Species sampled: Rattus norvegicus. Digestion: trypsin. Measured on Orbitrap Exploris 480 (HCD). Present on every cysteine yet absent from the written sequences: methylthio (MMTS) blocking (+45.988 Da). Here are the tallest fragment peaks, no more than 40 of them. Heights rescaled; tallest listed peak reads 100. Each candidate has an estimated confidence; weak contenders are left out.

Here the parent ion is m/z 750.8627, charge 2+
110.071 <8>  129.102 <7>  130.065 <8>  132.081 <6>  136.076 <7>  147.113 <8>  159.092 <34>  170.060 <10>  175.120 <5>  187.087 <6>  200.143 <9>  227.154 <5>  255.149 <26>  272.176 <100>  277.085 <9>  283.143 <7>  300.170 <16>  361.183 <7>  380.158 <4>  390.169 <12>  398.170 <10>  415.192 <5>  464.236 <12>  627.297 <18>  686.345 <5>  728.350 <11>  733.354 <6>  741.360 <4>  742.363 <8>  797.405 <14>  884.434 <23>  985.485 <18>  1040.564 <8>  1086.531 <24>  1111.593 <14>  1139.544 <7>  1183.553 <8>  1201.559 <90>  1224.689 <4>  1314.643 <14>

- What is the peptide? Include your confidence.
  WIDTTSGIYSTEK
Posterior probability: 0.99

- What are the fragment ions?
  147.113 y(1) +K, 464.236 y(4) +STE, 627.297 y(5) +Y, 797.405 y(7) +GI, 884.434 y(8) +S, 985.485 y(9) +T, 1086.531 y(10) +T, 1201.559 y(11) +D, 1314.643 y(12) +I, 300.170 b(2) +WI, 129.102 y(1)-H2O, 1183.553 y(11)-H2O, 272.176 a(2), 136.076 imm(Y), 159.092 imm(W)

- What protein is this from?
  LIM domain 7 (Lmo7, A0ABK0LP56), residues 1161 to 1173; number of other genes with the same peptide: 1.

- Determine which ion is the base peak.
  The ion at m/z 272.176 is a(2), corresponding to the first 2 residues (WI), charge 1+, minus CO.